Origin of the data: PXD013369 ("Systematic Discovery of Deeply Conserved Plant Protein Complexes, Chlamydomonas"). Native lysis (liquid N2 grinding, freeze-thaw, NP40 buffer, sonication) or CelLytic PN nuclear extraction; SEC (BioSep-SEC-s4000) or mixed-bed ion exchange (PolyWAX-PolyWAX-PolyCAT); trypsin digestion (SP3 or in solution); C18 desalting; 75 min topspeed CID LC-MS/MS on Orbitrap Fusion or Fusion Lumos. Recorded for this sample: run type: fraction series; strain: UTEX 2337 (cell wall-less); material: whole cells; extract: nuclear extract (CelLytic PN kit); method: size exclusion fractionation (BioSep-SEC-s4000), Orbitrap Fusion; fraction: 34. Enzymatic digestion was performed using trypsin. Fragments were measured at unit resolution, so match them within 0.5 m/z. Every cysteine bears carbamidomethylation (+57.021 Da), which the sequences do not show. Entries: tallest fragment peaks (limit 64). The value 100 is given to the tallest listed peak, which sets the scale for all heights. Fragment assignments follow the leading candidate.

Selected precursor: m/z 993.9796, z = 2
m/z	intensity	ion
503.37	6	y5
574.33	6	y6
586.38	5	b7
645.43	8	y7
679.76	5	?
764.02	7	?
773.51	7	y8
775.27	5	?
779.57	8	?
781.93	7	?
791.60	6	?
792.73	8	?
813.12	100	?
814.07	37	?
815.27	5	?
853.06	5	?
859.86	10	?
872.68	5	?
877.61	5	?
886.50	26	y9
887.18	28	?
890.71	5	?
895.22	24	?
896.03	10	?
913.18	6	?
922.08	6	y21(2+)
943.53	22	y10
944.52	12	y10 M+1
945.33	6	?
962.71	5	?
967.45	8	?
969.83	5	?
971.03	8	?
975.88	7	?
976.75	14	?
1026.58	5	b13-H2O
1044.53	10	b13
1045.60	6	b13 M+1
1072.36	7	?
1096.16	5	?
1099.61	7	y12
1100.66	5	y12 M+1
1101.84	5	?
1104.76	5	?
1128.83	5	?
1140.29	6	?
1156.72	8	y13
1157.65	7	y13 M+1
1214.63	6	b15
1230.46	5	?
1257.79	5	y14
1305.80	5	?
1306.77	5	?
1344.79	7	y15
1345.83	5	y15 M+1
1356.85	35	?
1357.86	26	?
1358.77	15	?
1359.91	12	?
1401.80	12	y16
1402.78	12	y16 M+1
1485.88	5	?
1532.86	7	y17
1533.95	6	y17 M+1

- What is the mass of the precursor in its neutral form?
  Neutral mass = 2 × (m/z − 1.00728) = 1985.945 Da.

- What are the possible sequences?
  SGAPAAMGSTGGVGLQAAGGDVR (very strong, 99%)